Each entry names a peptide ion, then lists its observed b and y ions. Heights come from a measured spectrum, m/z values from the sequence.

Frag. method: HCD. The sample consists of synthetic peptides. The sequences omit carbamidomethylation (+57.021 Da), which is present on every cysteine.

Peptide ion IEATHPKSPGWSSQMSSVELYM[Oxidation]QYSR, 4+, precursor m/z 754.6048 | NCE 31
```
175.119 | 0.275 y1
243.134 | 0.344 b2
262.151 | 0.347 y2
350.658 | 0.108 y5++
425.214 | 0.456 y3
432.189 | 0.320 y6++
488.731 | 0.089 y7++
502.916 | 0.128 b14+++
546.596 | 0.059 b15+++
552.278 | 0.336 b5
553.273 | 0.810 y4
575.607 | 0.078 b16+++
602.809 | 0.068 b11++
604.618 | 0.050 b17+++
646.325 | 0.079 b12++
689.819 | 0.073 y11++
689.841 | 0.073 b13++
700.308 | 0.730 y5
753.870 | 0.632 b14++
819.391 | 0.322 b15++
862.885 | 0.112 y14++
862.907 | 0.112 b16++
863.372 | 1.000 y6
906.423 | 0.357 b17++
955.957 | 0.182 b18++
976.456 | 0.414 y7
1020.478 | 0.338 b19++
1077.020 | 0.090 b20++
1105.498 | 0.367 y8
1204.567 | 0.121 y9
1291.599 | 0.081 y10
1378.631 | 0.078 y11
```

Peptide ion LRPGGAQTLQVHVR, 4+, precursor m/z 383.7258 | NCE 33
```
175.119 | 0.474 y1
206.127 | 0.127 y3++
241.148 | 0.089 b5++
251.157 | 0.032 y6+++
255.661 | 0.055 y4++
270.192 | 0.288 b2
274.187 | 0.294 y2
276.666 | 0.093 b6++
284.840 | 0.016 y7+++
319.690 | 0.059 y5++
340.696 | 0.032 b7++
351.205 | 0.026 y9+++
376.232 | 0.114 y6++
411.246 | 0.700 y3
424.267 | 0.087 b4
426.756 | 0.058 y7++
481.288 | 1.000 b5
510.315 | 0.676 y4
552.325 | 0.330 b6
561.325 | 0.028 b11++
638.373 | 0.737 y5
680.384 | 0.043 b7
751.457 | 0.148 y6
852.505 | 0.051 y7
```

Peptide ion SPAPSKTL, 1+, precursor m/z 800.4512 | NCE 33
```
185.092 | 0.353 b2
256.129 | 0.208 b3
353.182 | 0.059 b4
361.245 | 0.198 y3
440.214 | 0.085 b5
448.277 | 0.073 y4
545.329 | 1.000 y5
568.309 | 0.175 b6
616.366 | 0.172 y6
669.357 | 0.147 b7
713.419 | 0.083 y7
```

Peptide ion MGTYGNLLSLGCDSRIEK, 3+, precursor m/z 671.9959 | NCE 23
```
147.113 | 0.094 y1
189.069 | 0.204 b2
290.117 | 0.228 b3
453.180 | 0.034 b4
482.729 | 0.030 y8++
539.271 | 0.024 y9++
582.788 | 0.063 y10++
632.373 | 0.036 y5
639.330 | 0.215 y11++
695.872 | 0.093 y12++
752.893 | 0.134 y13++
781.404 | 0.882 y14++
850.413 | 0.027 b8
862.935 | 0.732 y15++
907.430 | 0.038 y7
913.459 | 0.392 y16++
941.970 | 1.000 y17++
964.452 | 0.063 y8
1164.568 | 0.050 y10
```

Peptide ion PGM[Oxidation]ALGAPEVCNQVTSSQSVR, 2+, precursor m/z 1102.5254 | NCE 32
```
155.081 | 0.096 b2
175.119 | 0.128 y1
274.187 | 0.035 y2
302.117 | 0.451 b3
361.219 | 0.040 y3
373.154 | 0.562 b4
486.238 | 0.196 b5
543.260 | 0.114 b6
576.310 | 0.082 y5
614.297 | 0.244 b7
663.342 | 0.146 y6
764.390 | 0.234 y7
795.881 | 0.068 y14++
840.392 | 0.033 b9
863.458 | 0.106 y8
991.517 | 0.075 y9
1105.560 | 0.122 y10
1265.590 | 0.247 y11
1364.659 | 0.149 y12
1590.754 | 1.000 y14
1661.791 | 0.115 y15
1718.813 | 0.324 y16
1831.897 | 0.032 y17
1902.934 | 0.030 y18
```

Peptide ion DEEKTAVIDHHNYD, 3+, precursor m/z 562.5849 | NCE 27
```
134.045 | 0.136 y1
245.077 | 0.267 b2
297.108 | 0.239 y2
302.135 | 0.092 b5++
337.653 | 0.041 b6++
343.138 | 0.118 y5++
374.119 | 0.067 b3
387.187 | 0.050 b7++
400.652 | 0.064 y6++
411.151 | 0.067 y3
457.194 | 0.160 y7++
502.214 | 0.029 b4
506.728 | 0.069 y8++
542.246 | 0.048 y9++
548.210 | 0.081 y4
569.772 | 0.032 b10++
592.770 | 0.133 y10++
603.262 | 0.035 b5
638.302 | 0.313 b11++
656.818 | 0.164 y11++
674.299 | 0.320 b6
685.269 | 0.134 y5
695.323 | 1.000 b12++
721.339 | 0.331 y12++
773.368 | 0.404 b7
776.855 | 0.112 b13++
785.860 | 0.051 y13++
800.296 | 0.273 y6
886.452 | 0.040 b8
913.380 | 0.172 y7
1001.479 | 0.079 b9
1012.448 | 0.027 y8
1138.537 | 0.054 b10
```

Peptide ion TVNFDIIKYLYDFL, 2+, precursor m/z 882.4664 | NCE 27
```
132.102 | 0.033 y1
201.123 | 0.684 b2
279.170 | 1.000 y2
315.166 | 0.480 b3
394.197 | 0.068 y3
462.235 | 0.166 b4
547.798 | 0.110 b9++
557.261 | 0.111 y4
577.262 | 0.256 b5
690.346 | 0.302 b6
743.385 | 0.161 b12++
803.430 | 0.206 b7
961.503 | 0.353 y7
1074.587 | 0.382 y8
1094.588 | 0.315 b9
1187.671 | 0.152 y9
1207.672 | 0.376 b10
1302.698 | 0.263 y10
1370.735 | 0.133 b11
1449.766 | 0.122 y11
1485.762 | 0.388 b12
1563.809 | 0.141 y12
```